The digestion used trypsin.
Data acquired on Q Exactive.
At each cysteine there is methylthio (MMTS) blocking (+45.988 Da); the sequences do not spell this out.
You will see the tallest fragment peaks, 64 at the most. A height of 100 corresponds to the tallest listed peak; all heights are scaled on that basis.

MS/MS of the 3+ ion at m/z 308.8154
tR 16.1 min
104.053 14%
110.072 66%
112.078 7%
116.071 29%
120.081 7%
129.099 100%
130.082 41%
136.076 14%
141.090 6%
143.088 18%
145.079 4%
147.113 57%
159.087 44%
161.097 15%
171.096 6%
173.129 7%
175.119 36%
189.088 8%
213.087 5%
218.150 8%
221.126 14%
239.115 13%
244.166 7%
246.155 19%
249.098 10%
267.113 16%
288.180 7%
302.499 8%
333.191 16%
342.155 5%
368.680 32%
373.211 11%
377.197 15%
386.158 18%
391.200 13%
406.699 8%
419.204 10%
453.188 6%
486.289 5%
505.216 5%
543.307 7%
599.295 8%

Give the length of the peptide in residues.
7 residues.

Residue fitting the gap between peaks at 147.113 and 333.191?
gap=186.078; residue=tryptophan (W); residue mass=186.079

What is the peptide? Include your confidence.
STHEHWK
Chance of being right: 0.98

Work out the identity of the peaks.
110.07 immonium H; 147.11 y1; 189.09 b2; 333.19 y2; 368.68 y5++; 419.20 y6++; 453.19 int EHW; 505.22 int THEH; 599.30 y4

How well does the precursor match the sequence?
With a calculated m/z of 308.8156, the error comes to -0.6 ppm.

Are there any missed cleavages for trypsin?
Missed sites: 0.